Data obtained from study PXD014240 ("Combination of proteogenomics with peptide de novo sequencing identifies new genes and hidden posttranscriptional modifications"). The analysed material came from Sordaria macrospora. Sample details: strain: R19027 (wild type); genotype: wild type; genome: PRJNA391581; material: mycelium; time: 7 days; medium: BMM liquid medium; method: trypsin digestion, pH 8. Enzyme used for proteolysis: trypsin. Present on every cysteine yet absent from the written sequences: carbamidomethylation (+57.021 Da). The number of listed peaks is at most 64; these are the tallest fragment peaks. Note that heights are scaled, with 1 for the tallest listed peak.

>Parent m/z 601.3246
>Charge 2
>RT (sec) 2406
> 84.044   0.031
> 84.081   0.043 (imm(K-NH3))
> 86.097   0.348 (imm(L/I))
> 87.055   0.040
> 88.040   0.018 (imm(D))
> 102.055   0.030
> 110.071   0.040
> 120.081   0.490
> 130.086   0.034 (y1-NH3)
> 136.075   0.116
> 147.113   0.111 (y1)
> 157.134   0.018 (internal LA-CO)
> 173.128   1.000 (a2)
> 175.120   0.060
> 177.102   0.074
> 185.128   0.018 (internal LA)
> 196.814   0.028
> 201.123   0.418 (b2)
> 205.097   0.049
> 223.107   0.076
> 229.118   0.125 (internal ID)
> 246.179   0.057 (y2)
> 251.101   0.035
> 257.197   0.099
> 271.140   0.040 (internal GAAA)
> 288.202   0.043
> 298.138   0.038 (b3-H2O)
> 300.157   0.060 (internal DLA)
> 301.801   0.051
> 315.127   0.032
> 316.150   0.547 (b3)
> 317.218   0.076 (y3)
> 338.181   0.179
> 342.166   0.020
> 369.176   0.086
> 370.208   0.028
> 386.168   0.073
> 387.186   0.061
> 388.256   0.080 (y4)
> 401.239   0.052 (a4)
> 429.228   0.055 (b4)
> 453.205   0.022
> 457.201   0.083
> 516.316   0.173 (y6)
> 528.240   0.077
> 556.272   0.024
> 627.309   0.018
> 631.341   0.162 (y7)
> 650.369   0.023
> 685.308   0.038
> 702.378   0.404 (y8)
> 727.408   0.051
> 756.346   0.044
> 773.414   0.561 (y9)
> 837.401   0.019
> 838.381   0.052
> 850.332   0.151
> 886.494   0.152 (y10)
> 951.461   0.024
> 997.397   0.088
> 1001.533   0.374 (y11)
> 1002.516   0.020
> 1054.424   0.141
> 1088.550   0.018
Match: SIDLAADGAAAVK (prob. 0.99)
Error: -0.3 ppm
Intensity explained: 65%
Cleavages seen: 10 of 12
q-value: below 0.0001
Protein: Histidine kinase group protein (SMACR_06862, A0A8S8ZS17)
Species: Sordaria macrospora
Observed mass: 1200.635 Da
Residues the ladder does not order: S1-I2, G8-A9